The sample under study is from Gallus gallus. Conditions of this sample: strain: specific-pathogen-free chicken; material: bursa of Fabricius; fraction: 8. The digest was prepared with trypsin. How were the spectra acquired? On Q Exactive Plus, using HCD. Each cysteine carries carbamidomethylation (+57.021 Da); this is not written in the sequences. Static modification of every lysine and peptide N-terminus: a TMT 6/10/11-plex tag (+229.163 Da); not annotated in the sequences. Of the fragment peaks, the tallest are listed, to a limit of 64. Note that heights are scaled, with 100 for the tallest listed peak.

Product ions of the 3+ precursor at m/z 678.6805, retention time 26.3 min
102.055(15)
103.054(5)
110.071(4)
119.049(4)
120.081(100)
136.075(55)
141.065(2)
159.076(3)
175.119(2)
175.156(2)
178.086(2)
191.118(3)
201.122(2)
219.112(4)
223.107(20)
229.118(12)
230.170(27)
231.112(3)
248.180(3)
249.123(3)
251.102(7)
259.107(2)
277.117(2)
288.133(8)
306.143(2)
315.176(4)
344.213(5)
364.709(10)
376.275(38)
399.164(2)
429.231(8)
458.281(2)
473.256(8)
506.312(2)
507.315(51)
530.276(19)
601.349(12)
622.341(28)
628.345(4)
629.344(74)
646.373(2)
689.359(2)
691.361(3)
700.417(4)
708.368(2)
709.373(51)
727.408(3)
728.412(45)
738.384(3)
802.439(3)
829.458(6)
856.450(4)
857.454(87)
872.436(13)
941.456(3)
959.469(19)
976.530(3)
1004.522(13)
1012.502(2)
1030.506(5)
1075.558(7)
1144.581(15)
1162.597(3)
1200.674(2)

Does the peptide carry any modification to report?
The answer is no.

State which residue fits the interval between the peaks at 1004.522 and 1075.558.
Here the gap is 71.036, a match for alanine (A) with its residue mass of 71.037.

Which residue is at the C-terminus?
K, lysine.

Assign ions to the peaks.
102.055,imm. E
120.081,imm. F
136.075,imm. Y
141.065,internal AS-H2O
159.076,internal AS
191.118,internal FA-CO
201.122,internal VE-CO
219.112,internal FA
223.107,internal SY-CO
229.118,internal VE
230.170,cleaved tag
249.123,internal EF-CO
251.102,internal SY
259.107,internal EF-H2O
277.117,internal EF
288.133,internal FAS-H2O
306.143,internal FAS
344.213,b1
376.275,y1
473.256,b2
507.315,y2
530.276,b3
601.349,a4
622.341,y3
629.344,b4
691.361,y4-H2O
700.417,a5
709.373,y4
728.412,b5
829.458,a6
857.454,b6
872.436,y5
941.456,y6-H2O
959.469,y6
976.530,a7
1004.522,b7
1012.502,y7-H2O
1030.506,y7
1075.558,b8
1144.581,b9-H2O
1162.597,b9

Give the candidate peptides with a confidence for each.
NEGVVEFASYSDMK, probability 99%

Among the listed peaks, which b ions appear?
b1, b2, b3, b4, b5, b6, b7, b8 and b9.